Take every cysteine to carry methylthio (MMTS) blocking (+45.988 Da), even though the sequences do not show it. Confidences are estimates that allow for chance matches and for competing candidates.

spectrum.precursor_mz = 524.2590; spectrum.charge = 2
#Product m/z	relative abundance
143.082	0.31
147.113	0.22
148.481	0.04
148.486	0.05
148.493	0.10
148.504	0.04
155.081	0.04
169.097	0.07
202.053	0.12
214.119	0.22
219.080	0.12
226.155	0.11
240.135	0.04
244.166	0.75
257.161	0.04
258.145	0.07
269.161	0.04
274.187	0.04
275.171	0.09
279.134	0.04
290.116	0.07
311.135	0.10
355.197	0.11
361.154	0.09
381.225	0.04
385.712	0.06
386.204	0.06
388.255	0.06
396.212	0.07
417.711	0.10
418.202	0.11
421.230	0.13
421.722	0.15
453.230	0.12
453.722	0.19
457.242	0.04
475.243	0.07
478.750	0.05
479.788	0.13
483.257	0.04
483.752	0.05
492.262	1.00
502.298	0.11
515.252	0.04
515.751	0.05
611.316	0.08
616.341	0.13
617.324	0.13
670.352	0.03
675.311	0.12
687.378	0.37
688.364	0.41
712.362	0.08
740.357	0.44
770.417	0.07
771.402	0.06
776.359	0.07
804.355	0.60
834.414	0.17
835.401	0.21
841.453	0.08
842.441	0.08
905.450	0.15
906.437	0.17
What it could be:
- RM[+15.9949]EIEEPK, probability 90%
Elemental formula: C43H74N12O16S
Theoretical neutral mass: 1046.5066 Da
Mass error: -3.1 ppm
Organism: Mus musculus
Stretches of unproven order: R1-E5
Peaks accounted for: 492.262 is precursor-CH4SO++; 244.166 is y2; 804.355 is b6; 740.357 is b6-CH4SO; 147.113 is y1; 675.311 is b5; 226.155 is y2-H2O; 355.197 is y3-H2O; 611.316 is b5-CH4SO; 776.359 is a6; 515.751 is precursor-NH3++; 515.252 is precursor-H2O++

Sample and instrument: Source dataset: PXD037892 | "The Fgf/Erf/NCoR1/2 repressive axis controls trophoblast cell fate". Source organism: Mus musculus. Recorded for this sample: strain: TSGFP trophoblast stem cell line; material: trophoblast stem cells; genotype: Tbl1x-3xFlag overexpression; treatment: PD0325901; dose: 3 µM; extract: anti-FLAG co-immunoprecipitation of nuclear extract, on-bead digest; method: Orbitrap Fusion Lumos. Peptides were generated by digestion with trypsin. Precursor fragmentation: HCD.